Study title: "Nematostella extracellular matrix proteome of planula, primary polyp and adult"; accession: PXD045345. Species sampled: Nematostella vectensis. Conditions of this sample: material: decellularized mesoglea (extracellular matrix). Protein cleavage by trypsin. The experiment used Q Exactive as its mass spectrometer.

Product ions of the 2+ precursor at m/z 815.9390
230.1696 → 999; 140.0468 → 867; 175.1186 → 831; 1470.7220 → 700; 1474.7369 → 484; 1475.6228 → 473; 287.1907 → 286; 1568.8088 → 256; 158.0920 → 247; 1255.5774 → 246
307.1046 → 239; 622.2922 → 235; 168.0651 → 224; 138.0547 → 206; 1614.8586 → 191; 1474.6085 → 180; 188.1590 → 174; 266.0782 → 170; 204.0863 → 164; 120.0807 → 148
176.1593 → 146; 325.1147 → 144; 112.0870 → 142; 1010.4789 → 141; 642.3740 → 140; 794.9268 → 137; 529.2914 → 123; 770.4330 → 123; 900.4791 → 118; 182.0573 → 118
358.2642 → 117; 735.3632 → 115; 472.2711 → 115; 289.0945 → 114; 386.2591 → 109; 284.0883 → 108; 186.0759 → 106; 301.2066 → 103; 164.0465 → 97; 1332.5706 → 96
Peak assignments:
- 175.1186: y(1)
- 287.1907: b(1)
- 472.2711: b(3)
- 529.2914: b(4)
- 642.3740: b(5)
- 770.4330: b(6)
- 158.0920: y(1)-NH3
- 112.0870: immonium R-NH3
- 230.1696: tag ion
Best match: (+229.16)-GGQGLQESLNATAR
Match confidence: high, 90%
Also possible: none in contention
Mods: a TMT 6/10/11-plex tag on the N-terminus
Chemical formula: C64[13C]4H116N21[15N]O24
Precursor mass error: -0.2 ppm
Share of listed intensity explained: 31%
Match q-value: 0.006
Protein match: Coiled-coil domain-containing protein 105 (NEMVEDRAFT_v1g195162, A7T0F2)
Organism: Nematostella vectensis
Precursor neutral mass: 1629.863 Da
Order not fixed by the main ion series: G2-Q3, E7-A13